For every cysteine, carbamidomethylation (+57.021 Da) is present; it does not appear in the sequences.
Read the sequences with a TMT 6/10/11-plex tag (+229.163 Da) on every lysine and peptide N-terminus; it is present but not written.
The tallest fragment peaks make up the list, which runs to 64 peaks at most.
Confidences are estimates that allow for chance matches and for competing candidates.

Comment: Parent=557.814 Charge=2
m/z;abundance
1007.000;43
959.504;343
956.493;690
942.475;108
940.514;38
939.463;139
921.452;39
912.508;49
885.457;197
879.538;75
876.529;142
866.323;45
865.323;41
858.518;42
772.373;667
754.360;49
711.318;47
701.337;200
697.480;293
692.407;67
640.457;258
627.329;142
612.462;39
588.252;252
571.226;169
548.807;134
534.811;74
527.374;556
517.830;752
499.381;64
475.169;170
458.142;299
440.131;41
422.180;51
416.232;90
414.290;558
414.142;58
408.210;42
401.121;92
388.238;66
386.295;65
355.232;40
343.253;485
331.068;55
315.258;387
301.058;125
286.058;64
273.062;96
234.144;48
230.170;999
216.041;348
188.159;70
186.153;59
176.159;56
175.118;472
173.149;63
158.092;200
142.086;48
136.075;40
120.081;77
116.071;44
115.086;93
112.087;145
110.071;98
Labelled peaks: y1 (175.118); y3 (475.169); y4 (588.252); y5 (701.337); y6 (772.373); b1 (343.253); b2 (414.290); b3 (527.374); b4 (640.457); b5 (697.480); b6 (940.514); y1-NH3 (158.092); y2-NH3 (401.121); y3-NH3 (458.142); y4-NH3 (571.226); a1 (315.258); a2 (386.295); a3 (499.381); a4 (612.462); a6 (912.508); prec-H2O++ (548.807); internal-GY[Phospho]-CO (273.062); internal-GY[Phospho] (301.058); internal-AILG (355.232); internal-LGY[Phospho] (414.142); immonium R-NH3 (112.087); immonium Y (136.075); immonium Y(ph) (216.041); cleaved tag (230.170)
Candidate sequences: {"IAILGY[Phospho]R": 0.99}
Modified residues: phosphorylation on Y6 | Theoretical neutral mass: 1113.6150 Da | Share of listed intensity explained: 64% | Backbone bonds with an ion: 6 of 6 | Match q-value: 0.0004 | Neutral mass: 1113.613 Da | Order not fixed by the main ion series: none

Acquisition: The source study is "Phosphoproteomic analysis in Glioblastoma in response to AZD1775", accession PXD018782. Species: Homo sapiens. Sample conditions: strain: patient-derived xenograft line GBM12; material: glioblastoma xenograft tumour tissue; health: glioblastoma; method: TMT5plex labelling. Protease used: trypsin. Precursors were fragmented using HCD.